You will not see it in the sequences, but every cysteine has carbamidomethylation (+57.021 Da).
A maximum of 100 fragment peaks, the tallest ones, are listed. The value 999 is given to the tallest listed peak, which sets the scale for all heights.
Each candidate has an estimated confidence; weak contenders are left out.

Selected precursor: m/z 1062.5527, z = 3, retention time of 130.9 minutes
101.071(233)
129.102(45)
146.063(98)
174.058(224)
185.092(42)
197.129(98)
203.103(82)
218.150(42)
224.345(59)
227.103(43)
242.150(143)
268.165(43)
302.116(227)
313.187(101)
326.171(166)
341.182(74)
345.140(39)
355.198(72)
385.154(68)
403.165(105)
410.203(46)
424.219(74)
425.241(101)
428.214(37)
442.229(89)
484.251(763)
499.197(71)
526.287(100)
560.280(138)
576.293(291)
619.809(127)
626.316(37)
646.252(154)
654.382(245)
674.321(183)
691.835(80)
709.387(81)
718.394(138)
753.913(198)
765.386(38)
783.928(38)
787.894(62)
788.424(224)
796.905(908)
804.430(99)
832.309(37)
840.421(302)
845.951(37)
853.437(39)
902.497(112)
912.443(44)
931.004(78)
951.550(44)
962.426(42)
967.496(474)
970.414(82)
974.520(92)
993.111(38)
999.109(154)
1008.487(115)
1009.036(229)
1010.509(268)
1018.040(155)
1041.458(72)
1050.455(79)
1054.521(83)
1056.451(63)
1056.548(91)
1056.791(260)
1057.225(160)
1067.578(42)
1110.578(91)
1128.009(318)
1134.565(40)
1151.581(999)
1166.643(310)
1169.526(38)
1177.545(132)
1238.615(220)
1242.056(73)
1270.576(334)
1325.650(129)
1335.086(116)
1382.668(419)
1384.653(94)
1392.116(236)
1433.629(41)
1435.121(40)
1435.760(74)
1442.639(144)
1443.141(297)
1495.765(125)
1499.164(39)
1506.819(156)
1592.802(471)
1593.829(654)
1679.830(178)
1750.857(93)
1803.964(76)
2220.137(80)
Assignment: VPEVTKPSLSQPTAASPIGSSPSPPVNGGNNAK
Confidence in the match: 0.99
Modifications: none
Error: -0.0 ppm
Share of listed intensity explained: 62%
Backbone bonds with an ion: 20 of 32
Source protein: Trinucleotide repeat-containing gene 6B protein (TNRC6B, Q9UPQ9)
Protein positions: 39-71
Species: Homo sapiens
Measured neutral mass: 3184.636 Da
Order not fixed by the main ion series: V1-P2, P7-L9, S10-Q11, P12-A14, P24-V26, G28-N31, A32-K33
Marked peaks:
ion	m/z
y2	218.150
y6	560.280
y7	674.321
y10	967.496
y10^2+	484.251
y11	1054.521
y12	1151.581
y12^2+	576.293
y13	1238.615
y13^2+	619.809
y14	1325.650
y15	1382.668
y15^2+	691.835
y17	1592.802
y17^2+	796.905
y18	1679.830
y18^2+	840.421
y19	1750.857
y22^2+	1010.509
b2	197.129
b3	326.171
b4	425.241
b5	526.287
b6	654.382
b9	951.550
b11	1166.643
b14^2+	718.394
b15	1506.819
b15^2+	753.913
b17^2+	845.951
b18^2+	902.497
b19^2+	931.004
b20^2+	974.520
b21^2+	1018.040
y1-H2O	129.102
y17-H2O^2+	787.894
b14-H2O^2+	709.387
b16-H2O^2+	788.424
b21-H2O^2+	1009.036
precursor-H2O^3+	1056.548
internal PS	185.092
internal PE	227.103
internal PIG	268.165
internal KPS	313.187
internal PTAA	341.182
internal SPIG	355.198
internal PTAAS	428.214
internal PIGSS	442.229
Imm-Q	101.071

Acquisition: The biological source of the sample is Homo sapiens. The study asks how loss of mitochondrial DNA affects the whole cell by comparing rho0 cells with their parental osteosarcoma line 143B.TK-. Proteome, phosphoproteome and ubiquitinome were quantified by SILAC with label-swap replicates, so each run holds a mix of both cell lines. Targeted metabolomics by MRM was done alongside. Conditions of this sample: material: cells; strain: 143B.TK- and its rho0 derivative (mixed); method: SILAC labelling, Q Exactive; silac mix: rho0 cells versus parental 143B.TK- cells. The digestion used trypsin. MS2 fragmentation method: HCD.